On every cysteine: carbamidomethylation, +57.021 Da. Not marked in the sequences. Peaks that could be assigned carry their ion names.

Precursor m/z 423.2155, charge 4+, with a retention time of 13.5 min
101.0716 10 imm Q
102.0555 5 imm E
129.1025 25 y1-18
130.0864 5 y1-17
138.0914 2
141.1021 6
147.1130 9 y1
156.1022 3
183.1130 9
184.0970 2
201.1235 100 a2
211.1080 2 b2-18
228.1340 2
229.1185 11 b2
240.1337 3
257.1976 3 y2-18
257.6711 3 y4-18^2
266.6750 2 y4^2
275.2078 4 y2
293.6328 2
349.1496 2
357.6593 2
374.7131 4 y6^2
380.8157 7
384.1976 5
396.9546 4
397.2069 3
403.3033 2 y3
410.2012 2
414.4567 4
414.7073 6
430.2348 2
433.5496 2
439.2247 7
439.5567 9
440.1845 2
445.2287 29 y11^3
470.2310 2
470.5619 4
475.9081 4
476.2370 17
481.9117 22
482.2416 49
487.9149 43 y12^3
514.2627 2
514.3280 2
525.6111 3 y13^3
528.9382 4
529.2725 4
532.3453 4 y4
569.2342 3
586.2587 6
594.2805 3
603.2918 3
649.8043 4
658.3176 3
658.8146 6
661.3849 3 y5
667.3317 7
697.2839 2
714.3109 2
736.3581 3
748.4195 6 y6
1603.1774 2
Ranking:
#1 DLQGRDEQSEEKKK | 99%
Modified residues: none
Explained intensity: 54%
Bond coverage: 9 of 13
Species: Homo sapiens
Order not shown by the fragments: G4-Q8

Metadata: The specimen is from Homo sapiens. Recorded for this sample: strain: HUVEC; material: endothelial cell lysate immunoprecipitate; treatment: untreated; time: 0 min; method: nanoLC-MS/MS Q Exactive, label-free DDA. The enzyme used for digestion was trypsin. MS2 fragmentation method: HCD.